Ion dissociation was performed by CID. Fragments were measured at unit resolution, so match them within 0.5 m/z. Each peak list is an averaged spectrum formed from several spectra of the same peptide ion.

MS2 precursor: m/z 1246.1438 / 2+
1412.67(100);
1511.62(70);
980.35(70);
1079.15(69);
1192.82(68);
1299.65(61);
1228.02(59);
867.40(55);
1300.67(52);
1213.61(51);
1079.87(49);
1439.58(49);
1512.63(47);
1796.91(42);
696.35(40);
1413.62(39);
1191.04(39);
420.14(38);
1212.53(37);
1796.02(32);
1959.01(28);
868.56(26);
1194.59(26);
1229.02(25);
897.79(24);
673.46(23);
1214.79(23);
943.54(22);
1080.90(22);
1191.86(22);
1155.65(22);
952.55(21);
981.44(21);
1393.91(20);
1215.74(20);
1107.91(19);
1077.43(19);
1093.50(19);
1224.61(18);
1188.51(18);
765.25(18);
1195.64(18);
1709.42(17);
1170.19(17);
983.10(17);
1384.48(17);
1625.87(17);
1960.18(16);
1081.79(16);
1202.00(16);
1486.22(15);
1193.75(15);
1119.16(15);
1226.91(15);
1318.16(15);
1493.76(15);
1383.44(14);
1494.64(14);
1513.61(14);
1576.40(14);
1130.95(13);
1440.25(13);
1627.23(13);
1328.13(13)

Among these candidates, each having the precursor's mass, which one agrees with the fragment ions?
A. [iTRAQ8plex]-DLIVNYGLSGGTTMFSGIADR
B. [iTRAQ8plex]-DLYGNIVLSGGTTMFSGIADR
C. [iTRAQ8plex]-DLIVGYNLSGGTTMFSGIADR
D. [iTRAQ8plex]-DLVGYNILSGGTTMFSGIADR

Choose B, [iTRAQ8plex]-DLYGNIVLSGGTTMFSGIADR. b and y ions matched to peaks: 12 for A, 16 for B, 12 for C and 12 for D.

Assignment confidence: near certain, 99%
Assigned peaks: y14+ at 1412.67, y15+ at 1511.62, b6+ or y19++ at 980.35, b8+ at 1192.82, y13+ at 1299.65, b5+ at 867.40, y13+ isotope at 1300.67, b7+ at 1079.87, y15+ isotope at 1512.63, y18+ isotope at 1796.91, b3+ at 696.35, y14+ isotope at 1413.62, b1+ at 420.14, y12+ at 1212.53, y18+ at 1796.02, y19+ at 1959.01, b5+ isotope at 868.56, y12-H2O+ at 1194.59, b7+ isotope at 1080.90, y11+ at 1155.65, a6+ at 952.55, b11+ at 1393.91, y7+ at 765.25, y12-H2O+ isotope at 1195.64, y19+ isotope at 1960.18, b8+ isotope at 1193.75, y15-H2O+ at 1493.76